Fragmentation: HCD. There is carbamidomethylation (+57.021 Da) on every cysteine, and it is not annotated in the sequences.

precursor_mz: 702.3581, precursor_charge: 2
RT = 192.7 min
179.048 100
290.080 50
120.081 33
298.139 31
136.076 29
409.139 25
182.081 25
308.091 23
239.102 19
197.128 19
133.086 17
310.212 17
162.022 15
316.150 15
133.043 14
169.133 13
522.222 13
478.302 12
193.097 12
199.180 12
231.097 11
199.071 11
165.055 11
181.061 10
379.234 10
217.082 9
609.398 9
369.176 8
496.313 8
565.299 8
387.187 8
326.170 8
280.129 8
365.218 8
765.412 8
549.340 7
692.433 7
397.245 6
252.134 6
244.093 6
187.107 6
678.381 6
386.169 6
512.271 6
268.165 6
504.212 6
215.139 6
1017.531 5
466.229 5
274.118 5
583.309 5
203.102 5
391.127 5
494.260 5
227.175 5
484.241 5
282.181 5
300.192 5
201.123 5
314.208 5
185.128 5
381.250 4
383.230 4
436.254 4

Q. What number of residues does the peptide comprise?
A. The peptide has 13 residues.

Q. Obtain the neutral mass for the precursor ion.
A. In daltons, 1402.702, from (m/z − 1.00728) × 2.

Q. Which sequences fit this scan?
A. ESVAPVLSVLTEC, 99%

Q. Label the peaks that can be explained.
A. 133.043 [Imm-C(cam)], 169.133 [internal PV-CO], 179.048 [y1], 187.107 [internal SV], 197.128 [internal PV], 199.071 [b2-H2O], 201.123 [internal LS], 203.102 [internal TE-CO], 215.139 [internal LT], 217.082 [b2], 231.097 [internal TE], 268.165 [internal VAP], 282.181 [internal VLS-H2O], 290.080 [y2-H2O], 298.139 [b3-H2O], 300.192 [internal VLS], 308.091 [y2], 310.212 [internal PVL], 314.208 [internal VLT], 316.150 [b3], 369.176 [b4-H2O], 381.250 [internal APVL], 387.187 [b4], 391.127 [y3-H2O], 397.245 [internal PVLS], 409.139 [y3], 466.229 [b5-H2O], 484.241 [b5], 496.313 [internal PVLSV], 504.212 [y4-H2O], 522.222 [y4], 565.299 [b6-H2O], 583.309 [b6], 609.398 [internal PVLSVL], 678.381 [b7-H2O], 765.412 [b8-H2O], 1017.531 [y9]

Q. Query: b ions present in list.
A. b2, b3, b4, b5 and b6.

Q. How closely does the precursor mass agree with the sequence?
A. The calculated value is m/z 702.3580, and the resulting error is +0.2 ppm.